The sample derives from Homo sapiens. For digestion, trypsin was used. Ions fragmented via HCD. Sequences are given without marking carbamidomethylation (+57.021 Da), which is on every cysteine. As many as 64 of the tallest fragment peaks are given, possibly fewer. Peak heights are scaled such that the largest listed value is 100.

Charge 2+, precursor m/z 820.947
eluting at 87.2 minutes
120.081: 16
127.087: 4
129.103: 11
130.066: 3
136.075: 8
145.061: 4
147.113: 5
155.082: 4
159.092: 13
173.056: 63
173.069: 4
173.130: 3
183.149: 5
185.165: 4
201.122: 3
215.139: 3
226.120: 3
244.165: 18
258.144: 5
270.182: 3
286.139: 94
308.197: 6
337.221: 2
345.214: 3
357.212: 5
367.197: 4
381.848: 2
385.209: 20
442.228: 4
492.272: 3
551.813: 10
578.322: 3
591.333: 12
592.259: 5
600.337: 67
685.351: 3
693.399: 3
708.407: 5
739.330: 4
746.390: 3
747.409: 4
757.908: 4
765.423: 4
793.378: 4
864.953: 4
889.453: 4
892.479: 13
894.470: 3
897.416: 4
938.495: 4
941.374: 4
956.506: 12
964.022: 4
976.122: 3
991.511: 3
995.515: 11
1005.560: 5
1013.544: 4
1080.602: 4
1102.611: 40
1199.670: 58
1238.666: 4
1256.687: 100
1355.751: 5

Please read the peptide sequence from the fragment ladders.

Since the precursor at m/z 820.947 has charge 2+, its neutral mass is 1639.879 Da.

y ions read from the C-terminal end; the starting point is water plus a proton (19.018):
y1 147.113: +128.095 = K
y2 244.165: +97.052 = P
y3 345.214: +101.049 = T
y? 892.479: +547.265 = a stretch of undetermined residues
y? 1005.560: +113.081 = L/I
y? 1102.611: +97.051 = P
y? 1199.670: +97.059 = P
y? 1256.687: +57.017 = G
y? 1355.751: +99.064 = V
Beyond the last y ion, up to the whole peptide (MH+): 285.14 = perhaps E + R, or V + W (order unknown)

Take a proton (1.007) as the start and read the b series from the N-terminus:
b? 173.056: +172.049 = perhaps D + G (order unknown)
b? 286.139: +113.083 = L/I
b? 385.209: +99.070 = V
b? 442.228: +57.019 = G

The steps fix [gap 172.049]LVGPPL[gap 547.265]TPK, where a mass stands for residues that they leave open. L stands for leucine or isoleucine, which have the same mass.

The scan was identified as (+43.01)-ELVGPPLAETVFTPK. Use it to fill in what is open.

(+43.01)-E accounts for the 172.049 gap (calc. 172.048).
AETVF accounts for the 547.265 gap (calc. 547.264).
Calculated mass 1639.882 Da; observed 1639.879 Da.

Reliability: 99%
Ions assigned: 120.081 immonium F; 127.087 GP-CO internal; 129.103 y1-H2O; 145.061 a1; 147.113 y1; 155.082 GP internal; 173.056 b1; 173.130 TV-CO internal; 201.122 TV internal; 244.165 y2; 258.144 a2; 270.182 LVG internal; 286.139 b2; 308.197 PPL internal; 345.214 y3; 357.212 a3; 367.197 b3-H2O; 385.209 b3; 442.228 b4; 551.813 y10^2; 591.333 y11-H2O^2; 600.337 y11^2; 892.479 y8; 1005.560 y9; 1102.611 y10; 1199.670 y11; 1238.666 y12-H2O; 1256.687 y12; 1355.751 y13